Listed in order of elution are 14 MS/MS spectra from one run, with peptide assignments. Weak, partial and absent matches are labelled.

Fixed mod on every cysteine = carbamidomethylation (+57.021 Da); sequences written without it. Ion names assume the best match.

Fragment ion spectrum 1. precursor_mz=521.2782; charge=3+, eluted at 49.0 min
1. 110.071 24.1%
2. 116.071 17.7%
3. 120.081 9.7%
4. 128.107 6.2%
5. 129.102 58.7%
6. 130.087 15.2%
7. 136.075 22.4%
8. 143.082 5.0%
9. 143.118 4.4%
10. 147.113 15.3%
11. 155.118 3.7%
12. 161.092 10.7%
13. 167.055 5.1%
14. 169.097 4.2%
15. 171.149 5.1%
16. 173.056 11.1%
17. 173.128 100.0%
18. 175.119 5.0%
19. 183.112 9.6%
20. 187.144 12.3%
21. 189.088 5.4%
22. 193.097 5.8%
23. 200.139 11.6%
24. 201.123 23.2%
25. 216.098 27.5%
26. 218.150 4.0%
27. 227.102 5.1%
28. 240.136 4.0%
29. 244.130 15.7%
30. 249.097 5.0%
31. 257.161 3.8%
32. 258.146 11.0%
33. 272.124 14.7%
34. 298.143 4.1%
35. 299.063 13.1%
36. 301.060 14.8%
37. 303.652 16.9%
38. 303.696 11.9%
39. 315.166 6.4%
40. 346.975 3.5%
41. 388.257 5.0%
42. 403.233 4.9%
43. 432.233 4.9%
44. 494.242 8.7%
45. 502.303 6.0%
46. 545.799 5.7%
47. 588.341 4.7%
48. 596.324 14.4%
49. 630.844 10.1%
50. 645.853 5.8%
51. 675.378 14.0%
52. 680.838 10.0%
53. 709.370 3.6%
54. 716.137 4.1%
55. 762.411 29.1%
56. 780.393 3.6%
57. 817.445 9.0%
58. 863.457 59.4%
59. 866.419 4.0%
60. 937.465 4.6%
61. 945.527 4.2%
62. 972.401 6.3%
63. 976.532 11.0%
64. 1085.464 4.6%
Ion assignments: y1 147.113, y5 588.341, y6 675.378, y7 762.411, y8 863.457, y8++ 432.233, y9 976.532, y10++ 545.799, y11++ 596.324, y12++ 645.853, b2 173.056, b3 272.124, y1-H2O 129.102, y1-NH3 130.087, y4-H2O++ 257.161, a3 244.130, int SGL-H2O 240.136, int SGL 258.146, int VTN 315.166
Best hit: N[+0.9840]GVVTNITSSGLRDK
Confidence in the match: 0.90
Lower-ranked matches: none
Elemental formula: C64H112N20O25
Explained intensity: 39%
Observed mass: 1560.813 Da

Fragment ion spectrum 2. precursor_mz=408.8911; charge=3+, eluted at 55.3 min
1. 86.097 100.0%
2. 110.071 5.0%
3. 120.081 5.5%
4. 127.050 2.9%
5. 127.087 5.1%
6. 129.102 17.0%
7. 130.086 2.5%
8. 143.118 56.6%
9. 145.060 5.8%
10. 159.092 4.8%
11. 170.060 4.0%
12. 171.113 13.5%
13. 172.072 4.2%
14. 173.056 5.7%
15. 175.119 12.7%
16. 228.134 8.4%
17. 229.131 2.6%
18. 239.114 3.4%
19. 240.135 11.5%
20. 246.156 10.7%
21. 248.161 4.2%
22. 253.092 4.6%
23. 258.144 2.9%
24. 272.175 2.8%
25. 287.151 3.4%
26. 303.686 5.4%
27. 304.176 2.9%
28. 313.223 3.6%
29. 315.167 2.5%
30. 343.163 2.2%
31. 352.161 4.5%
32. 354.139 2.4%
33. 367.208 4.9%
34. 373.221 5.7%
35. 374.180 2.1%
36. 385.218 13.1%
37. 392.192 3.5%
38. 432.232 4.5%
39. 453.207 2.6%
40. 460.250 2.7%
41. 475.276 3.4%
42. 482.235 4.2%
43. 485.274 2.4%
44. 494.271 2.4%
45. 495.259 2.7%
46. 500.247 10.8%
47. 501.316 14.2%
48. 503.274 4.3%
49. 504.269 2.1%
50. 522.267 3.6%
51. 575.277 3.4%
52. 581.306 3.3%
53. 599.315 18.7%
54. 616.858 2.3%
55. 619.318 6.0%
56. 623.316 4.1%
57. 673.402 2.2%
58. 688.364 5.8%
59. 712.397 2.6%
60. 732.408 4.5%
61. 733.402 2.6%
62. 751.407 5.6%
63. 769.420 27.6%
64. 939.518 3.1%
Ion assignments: y2 248.161, y3 385.218, y4 500.247, y5 599.315, y6 712.397, y7 769.420, y9 939.518, b2 173.056, b4 343.163, y1-H2O 129.102, y1-NH3 130.086, y3-H2O 367.208, y4-H2O 482.235, y5-H2O 581.306, y7-H2O 751.407, b6-H2O 495.259, a2 145.060, a3 258.144, a4 315.167, int GI-CO 143.118, int GI 171.113, int GIG 228.134, int HT 239.114, int DH 253.092, int VDH 352.161, int DHT 354.139, int VDHT 453.207, Imm-L/I 86.097, Imm-H 110.071
Best hit: N[+0.9840]GIGIGLVDHTK
Confidence in the match: 0.95
Lower-ranked matches: none
Elemental formula: C53H89N15O18
Explained intensity: 68%
Observed mass: 1223.651 Da

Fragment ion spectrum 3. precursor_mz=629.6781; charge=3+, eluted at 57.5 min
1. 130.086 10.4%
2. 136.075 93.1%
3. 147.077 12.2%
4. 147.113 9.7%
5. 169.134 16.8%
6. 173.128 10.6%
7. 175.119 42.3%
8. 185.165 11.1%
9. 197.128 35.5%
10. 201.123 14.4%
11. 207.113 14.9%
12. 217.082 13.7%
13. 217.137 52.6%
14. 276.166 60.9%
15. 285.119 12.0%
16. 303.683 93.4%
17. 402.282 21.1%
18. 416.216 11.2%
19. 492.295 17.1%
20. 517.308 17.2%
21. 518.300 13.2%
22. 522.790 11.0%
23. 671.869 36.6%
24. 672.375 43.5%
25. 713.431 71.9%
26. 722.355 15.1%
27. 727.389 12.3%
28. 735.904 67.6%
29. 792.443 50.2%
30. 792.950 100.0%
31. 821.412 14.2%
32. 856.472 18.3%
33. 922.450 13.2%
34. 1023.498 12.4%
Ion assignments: y1 175.119, y2 276.166, y4 518.300, y8++ 522.790, y11++ 671.869, y12++ 735.904, y13++ 792.443, y14++ 856.472, b4 416.216, y12-NH3++ 727.389, b3-H2O 285.119, a2 147.077, y11++ 13C 672.375, y13++ 13C 792.950
Best hit: SSQLQNAIIRQELETR at M+1
Confidence in the match: 0.99
Lower-ranked matches: none
Elemental formula: C78H136N26O28
Explained intensity: 47%
Observed mass: 1886.012 Da (M+1 peak)

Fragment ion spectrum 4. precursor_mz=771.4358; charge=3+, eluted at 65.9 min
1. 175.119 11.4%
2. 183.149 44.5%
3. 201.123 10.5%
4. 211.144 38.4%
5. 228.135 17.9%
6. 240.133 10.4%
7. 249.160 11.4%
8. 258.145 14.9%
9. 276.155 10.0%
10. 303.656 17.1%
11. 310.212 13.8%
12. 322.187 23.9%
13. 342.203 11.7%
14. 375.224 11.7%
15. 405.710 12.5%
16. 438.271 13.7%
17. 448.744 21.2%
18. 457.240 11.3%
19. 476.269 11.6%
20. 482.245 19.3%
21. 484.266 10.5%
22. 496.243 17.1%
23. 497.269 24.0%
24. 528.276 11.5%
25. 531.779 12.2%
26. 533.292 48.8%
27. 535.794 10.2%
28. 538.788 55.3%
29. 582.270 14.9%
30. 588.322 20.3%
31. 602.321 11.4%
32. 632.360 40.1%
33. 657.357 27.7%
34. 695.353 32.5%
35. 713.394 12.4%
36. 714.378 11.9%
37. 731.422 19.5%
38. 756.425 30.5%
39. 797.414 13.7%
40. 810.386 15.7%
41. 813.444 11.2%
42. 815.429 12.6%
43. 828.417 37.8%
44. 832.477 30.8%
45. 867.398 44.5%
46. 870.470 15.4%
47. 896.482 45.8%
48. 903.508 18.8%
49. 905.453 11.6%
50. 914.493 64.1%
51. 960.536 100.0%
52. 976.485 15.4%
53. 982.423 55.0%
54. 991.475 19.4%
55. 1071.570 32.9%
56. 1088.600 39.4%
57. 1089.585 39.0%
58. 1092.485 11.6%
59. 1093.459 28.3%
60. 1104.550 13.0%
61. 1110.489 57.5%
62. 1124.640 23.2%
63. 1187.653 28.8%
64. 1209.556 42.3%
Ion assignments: nothing assigned
Best hit: not identified
Observed mass: 2311.286 Da

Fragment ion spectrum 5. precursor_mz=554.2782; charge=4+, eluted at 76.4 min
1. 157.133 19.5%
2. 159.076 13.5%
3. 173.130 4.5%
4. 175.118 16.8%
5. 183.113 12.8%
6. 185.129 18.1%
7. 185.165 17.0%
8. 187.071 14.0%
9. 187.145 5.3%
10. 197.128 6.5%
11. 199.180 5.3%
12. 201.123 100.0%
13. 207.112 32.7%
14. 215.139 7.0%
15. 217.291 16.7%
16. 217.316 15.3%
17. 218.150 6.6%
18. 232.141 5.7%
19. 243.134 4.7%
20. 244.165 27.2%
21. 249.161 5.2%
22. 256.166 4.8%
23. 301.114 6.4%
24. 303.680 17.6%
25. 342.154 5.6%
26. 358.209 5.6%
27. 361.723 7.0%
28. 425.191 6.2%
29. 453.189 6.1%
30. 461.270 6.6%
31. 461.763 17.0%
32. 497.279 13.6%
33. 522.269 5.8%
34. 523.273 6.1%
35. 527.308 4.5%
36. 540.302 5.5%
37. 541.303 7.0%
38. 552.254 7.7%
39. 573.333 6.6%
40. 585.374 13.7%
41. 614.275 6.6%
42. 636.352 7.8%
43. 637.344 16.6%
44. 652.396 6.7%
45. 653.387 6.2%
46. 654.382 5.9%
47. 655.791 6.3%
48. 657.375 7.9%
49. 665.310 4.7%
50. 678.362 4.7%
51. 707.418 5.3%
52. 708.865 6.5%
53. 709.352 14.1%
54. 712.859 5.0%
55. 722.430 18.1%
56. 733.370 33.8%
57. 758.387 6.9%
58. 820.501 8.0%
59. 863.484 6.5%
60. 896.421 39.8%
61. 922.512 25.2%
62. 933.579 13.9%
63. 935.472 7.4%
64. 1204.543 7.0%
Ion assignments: y1 175.118, y2 232.141, y5 573.333, y6 733.370, y7 896.421, y10 1204.543, y12++ 708.865, y13++ 758.387, a2 201.123, int GFH 342.154
Best hit: DLQGFHVLVNGHYCEIVGR at M+1
Confidence in the match: 0.90
Lower-ranked matches: none
Elemental formula: C98H149N29O28S
Explained intensity: 29%
Observed mass: 2213.084 Da (M+1 peak)

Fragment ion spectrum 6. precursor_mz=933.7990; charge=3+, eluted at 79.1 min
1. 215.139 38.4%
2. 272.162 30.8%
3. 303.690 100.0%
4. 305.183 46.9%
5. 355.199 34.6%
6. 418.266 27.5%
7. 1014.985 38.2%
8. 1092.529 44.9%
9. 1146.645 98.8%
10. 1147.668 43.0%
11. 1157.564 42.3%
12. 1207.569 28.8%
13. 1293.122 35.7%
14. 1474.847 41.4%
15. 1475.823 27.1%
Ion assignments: y3 305.183, y4 418.266, y20++ 1092.529, b2 215.139, b4-H2O 355.199, int ITG 272.162
Best hit: TITGIEGVESYSEGNDPNRYVVIASK at M+1
Confidence in the match: 0.50
Lower-ranked matches: TITGIEGVESYSEGN[+0.9840]DPNRYVVIASK (prob. 0.10); other (prob. 0.40)
Observed mass: 2798.375 Da (M+1 peak)

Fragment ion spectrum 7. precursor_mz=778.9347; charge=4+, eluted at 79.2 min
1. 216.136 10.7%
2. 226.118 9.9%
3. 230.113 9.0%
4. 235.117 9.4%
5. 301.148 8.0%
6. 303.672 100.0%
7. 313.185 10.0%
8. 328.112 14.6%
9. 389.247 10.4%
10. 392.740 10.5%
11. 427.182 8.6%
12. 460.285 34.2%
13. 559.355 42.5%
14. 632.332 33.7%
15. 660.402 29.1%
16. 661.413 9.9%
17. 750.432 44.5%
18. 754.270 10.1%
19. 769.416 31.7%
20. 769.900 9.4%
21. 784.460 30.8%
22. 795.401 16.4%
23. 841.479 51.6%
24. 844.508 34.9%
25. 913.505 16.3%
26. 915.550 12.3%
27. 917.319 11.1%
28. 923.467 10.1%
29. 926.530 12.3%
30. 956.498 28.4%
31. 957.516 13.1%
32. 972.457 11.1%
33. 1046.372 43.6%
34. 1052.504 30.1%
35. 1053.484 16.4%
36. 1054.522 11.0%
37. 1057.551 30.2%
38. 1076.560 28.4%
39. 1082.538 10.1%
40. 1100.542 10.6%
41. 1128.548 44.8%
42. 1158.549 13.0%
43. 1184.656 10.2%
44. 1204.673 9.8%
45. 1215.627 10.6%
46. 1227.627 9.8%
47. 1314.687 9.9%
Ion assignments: y3 389.247, y4 460.285, y5 559.355, y7 784.460, y7++ 392.740, y8 841.479, y9 956.498, y10 1057.551, b2 216.136, int TAQ 301.148
Best hit: SKVLTAQNIM[+15.9949]IKPLTTAVETDGPQVALTR at M+1
Confidence in the match: 0.85
Lower-ranked matches: other (prob. 0.15)
Elemental formula: C135H235N37O44S
Explained intensity: 26%
Observed mass: 3111.710 Da (M+1 peak)

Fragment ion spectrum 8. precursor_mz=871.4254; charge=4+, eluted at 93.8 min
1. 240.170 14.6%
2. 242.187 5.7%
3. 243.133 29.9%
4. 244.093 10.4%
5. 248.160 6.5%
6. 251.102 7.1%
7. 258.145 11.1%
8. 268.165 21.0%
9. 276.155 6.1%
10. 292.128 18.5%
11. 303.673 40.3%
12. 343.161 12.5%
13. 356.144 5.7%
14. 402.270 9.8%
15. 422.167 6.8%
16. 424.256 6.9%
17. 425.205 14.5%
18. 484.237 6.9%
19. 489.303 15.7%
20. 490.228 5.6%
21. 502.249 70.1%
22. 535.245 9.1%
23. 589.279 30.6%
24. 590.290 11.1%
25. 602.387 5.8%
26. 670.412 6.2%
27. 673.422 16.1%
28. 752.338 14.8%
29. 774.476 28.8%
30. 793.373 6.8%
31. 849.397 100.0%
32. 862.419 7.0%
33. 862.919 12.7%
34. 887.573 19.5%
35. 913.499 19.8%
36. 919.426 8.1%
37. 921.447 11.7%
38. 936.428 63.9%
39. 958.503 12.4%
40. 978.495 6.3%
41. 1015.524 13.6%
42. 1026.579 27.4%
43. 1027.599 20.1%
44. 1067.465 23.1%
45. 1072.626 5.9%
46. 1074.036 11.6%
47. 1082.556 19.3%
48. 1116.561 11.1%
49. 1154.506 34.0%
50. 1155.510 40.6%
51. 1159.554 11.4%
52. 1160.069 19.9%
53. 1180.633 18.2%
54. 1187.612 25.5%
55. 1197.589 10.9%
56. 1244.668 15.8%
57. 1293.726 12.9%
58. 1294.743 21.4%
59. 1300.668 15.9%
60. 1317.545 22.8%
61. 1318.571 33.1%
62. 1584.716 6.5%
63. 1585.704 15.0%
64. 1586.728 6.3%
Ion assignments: y2 248.160, y4 489.303, y5 602.387, y6 673.422, y7 774.476, y8 887.573, y10 1072.626, y12 1244.668, b4 422.167, b5 535.245
Best hit: SGYNLGGEQSGHVIIMDYNTTGDGQLTAIQLTK at M+1
Confidence in the match: 0.45
Lower-ranked matches: SGYNLGGEQSGHVIIMDYN[+0.9840]TTGDGQLTAIQLTK (prob. 0.35); SGYNLGGEQ[+0.9840]SGHVIIMDYNTTGDGQLTAIQLTK (prob. 0.10)
Observed mass: 3481.672 Da (M+1 peak)

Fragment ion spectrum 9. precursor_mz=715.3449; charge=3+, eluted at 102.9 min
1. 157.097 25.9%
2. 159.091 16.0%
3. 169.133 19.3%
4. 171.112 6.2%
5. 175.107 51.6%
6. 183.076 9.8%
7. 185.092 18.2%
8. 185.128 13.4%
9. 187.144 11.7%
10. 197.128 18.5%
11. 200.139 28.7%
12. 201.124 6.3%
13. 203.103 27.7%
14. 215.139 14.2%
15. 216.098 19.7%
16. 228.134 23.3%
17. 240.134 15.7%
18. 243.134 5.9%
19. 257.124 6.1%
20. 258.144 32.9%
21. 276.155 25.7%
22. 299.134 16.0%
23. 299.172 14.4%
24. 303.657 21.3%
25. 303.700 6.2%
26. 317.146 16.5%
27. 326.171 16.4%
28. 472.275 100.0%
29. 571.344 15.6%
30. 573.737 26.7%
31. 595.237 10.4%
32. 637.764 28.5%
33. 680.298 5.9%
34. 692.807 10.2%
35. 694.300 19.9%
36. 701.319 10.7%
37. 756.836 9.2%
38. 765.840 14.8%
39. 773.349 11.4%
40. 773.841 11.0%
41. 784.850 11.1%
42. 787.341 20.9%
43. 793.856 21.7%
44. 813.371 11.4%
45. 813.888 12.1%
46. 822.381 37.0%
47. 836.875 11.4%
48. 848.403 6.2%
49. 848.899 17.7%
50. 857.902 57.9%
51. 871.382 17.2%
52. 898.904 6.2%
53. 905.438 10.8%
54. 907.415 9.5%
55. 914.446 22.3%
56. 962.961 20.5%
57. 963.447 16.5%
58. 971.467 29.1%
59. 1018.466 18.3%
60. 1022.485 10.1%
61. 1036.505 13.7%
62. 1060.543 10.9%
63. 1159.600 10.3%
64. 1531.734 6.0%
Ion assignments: y2 276.155, y4 472.275, y5 571.344, y11++ 701.319, y12++ 765.840, y13++ 822.381, y14++ 857.902, y15++ 914.446, y16++ 971.467, b2 203.103, b3 317.146, y2-H2O 258.144, y11-NH3++ 692.807, y12-H2O++ 756.836, y13-H2O++ 813.371, y14-H2O++ 848.899, y15-H2O++ 905.438, y16-NH3++ 962.961, b2-H2O 185.092, b3-H2O 299.134, a2 175.107, int VP-CO 169.133, int LA 185.128, int VP 197.128, int NL-CO 200.139, int LE-CO 215.139, int TN 216.098, int NL 228.134, int LE 243.134, int NLA 299.172, int PVE 326.171, Imm-W 159.091
Best hit: TTNLALEYSDQLWVPVEK and a calcium ion in place of two protons (+37.947 Da), position not fixed by the fragments
Confidence in the match: 0.90
Lower-ranked matches: none
Observed mass: 2143.013 Da

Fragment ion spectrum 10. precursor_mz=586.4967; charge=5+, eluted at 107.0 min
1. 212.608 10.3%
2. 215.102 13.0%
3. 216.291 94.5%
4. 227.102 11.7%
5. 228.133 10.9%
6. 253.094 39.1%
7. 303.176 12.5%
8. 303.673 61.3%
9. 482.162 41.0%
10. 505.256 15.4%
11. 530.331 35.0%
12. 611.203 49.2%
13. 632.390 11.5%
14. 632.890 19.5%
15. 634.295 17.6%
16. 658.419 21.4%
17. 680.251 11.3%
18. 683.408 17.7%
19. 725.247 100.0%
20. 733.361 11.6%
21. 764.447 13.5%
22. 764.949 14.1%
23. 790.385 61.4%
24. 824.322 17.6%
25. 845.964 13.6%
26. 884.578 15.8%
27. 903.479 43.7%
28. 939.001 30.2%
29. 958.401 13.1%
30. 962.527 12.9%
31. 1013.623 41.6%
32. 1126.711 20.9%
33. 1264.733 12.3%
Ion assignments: y4 530.331, y5 658.419, y7 884.578, y8 1013.623, y9 1126.711, y10++ 632.390, y12++ 764.447, y13++ 845.964, y14++ 903.479, y15++ 939.001, b2 253.094, b5 482.162, b6 611.203, b7 725.247, b8 824.322, int NL 228.133, y10++ 13C 632.890, y12++ 13C 764.949
Best hit: DHGGDENVNLADYYTHIELIKELIR at M+1
Confidence in the match: 0.90
Lower-ranked matches: DHGGDENVN[+0.9840]LADYYTHIELIKELIR (prob. 0.05)
Elemental formula: C129H199N35O43
Explained intensity: 59%
Observed mass: 2927.447 Da (M+1 peak)

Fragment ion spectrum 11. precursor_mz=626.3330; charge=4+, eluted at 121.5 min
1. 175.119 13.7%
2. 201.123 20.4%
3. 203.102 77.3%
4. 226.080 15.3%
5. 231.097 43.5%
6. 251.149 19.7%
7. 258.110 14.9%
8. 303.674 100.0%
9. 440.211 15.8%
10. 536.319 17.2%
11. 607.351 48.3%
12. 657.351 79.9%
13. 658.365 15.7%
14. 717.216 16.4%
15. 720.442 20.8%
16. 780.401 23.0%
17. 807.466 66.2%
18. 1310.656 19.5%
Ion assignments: y5 536.319, y6 607.351, y7 720.442, y8 807.466, y13 1310.656, b2 231.097, a2 203.102, int TV 201.123, int IH 251.149
Best hit: TENGAEILIHIGMDTVSLAGKGFK at M+1
Confidence in the match: 0.80
Lower-ranked matches: TEN[+0.9840]GAEILIHIGMDTVSLAGKGFK (prob. 0.10)
Observed mass: 2501.303 Da (M+1 peak)

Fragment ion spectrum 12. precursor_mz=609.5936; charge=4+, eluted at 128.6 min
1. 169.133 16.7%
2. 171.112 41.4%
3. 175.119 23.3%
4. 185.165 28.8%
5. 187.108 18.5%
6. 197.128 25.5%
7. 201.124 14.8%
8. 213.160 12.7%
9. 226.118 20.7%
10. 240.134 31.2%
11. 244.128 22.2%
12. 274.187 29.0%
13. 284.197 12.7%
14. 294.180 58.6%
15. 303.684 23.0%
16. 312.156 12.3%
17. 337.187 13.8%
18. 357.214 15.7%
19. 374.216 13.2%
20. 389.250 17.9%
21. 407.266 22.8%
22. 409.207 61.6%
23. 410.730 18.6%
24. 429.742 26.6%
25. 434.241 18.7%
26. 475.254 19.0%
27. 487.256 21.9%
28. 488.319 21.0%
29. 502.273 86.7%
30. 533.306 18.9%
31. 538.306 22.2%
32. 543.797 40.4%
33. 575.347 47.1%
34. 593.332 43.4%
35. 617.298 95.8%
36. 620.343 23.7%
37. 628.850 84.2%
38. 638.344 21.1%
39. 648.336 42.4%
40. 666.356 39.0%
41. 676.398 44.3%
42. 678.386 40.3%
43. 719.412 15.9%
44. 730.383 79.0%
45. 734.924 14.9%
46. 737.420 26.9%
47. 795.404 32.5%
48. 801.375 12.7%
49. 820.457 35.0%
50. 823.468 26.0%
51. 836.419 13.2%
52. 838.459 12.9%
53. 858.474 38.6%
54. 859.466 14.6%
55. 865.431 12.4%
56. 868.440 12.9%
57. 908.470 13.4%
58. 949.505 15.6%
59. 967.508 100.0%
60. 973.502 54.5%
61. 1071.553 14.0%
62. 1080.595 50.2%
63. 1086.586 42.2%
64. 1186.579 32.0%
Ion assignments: nothing assigned
Best hit: unidentified
Observed mass: 2434.345 Da

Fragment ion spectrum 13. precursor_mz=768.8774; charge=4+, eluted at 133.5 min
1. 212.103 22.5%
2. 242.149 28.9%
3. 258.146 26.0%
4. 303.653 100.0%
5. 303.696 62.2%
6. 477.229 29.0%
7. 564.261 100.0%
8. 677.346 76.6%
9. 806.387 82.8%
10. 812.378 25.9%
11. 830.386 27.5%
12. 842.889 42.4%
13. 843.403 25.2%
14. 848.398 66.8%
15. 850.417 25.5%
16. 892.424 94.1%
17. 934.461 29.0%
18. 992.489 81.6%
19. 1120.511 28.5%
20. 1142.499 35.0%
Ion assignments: y4 477.229, y5 564.261, y6 677.346, y7 806.387, y9 1120.511, y14++ 842.889, y15++ 892.424, y17++ 992.489, b8 848.398, y2-H2O 258.146, b8-H2O 830.386, int IQ 242.149
Best hit: DLKDTSTSIQTVVSNLDIWQELSSNEK + a sodium ion in place of a proton (+21.982 Da) (site open)
Confidence in the match: 0.40
Lower-ranked matches: other (prob. 0.60)
Observed mass: 3071.480 Da

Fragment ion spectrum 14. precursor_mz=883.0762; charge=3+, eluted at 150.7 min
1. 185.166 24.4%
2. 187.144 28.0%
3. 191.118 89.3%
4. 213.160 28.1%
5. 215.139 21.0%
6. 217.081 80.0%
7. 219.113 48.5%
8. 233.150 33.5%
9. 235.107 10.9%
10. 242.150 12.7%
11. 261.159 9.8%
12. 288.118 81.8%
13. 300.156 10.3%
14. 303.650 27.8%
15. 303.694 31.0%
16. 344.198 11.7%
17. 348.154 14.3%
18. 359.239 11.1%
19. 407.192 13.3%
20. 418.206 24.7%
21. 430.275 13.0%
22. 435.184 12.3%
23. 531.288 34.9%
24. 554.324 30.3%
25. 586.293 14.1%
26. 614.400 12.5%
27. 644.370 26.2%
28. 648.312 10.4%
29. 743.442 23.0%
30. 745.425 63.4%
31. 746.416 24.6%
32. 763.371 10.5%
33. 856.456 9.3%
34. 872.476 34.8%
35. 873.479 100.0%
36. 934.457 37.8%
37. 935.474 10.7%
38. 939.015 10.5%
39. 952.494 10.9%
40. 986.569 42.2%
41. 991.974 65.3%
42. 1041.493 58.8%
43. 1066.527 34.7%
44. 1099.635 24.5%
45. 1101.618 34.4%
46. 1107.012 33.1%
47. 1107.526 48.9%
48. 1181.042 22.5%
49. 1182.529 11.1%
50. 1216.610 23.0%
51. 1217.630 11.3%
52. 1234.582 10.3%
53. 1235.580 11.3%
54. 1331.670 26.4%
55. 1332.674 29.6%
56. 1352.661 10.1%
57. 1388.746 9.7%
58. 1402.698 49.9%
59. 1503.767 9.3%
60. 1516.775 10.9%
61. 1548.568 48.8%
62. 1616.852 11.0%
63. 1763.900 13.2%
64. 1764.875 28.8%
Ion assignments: y3 418.206, y4 531.288, y5 644.370, y6 745.425, y7 873.479, y8 986.569, y9 1099.635, y12 1388.746, y13++ 763.371, y16++ 934.457, y17++ 991.974, y18++ 1041.493, y19++ 1107.012, b2 217.081, b3 288.118, b4 435.184, b14 1548.568, y7-NH3 856.456, a4 407.192, int TI-CO 187.144, int AF-CO 191.118, int TI 215.139, int AF 219.113, int IQ 242.150
Best hit: TDAFMVDINDDSSDIIQTILNER plus a sodium ion in place of a proton (+21.982 Da), site not determined
Confidence in the match: 0.90
Lower-ranked matches: none
Observed mass: 2646.207 Da

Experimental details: Derived from Streptococcus mutans serotype C. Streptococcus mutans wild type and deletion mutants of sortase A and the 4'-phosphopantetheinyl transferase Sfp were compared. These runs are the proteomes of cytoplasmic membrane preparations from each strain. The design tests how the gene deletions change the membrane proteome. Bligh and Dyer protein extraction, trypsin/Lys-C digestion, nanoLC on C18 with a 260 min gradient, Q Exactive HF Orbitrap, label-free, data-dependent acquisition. The protein sample was treated with trypsin for digestion. MS used: Q Exactive HF.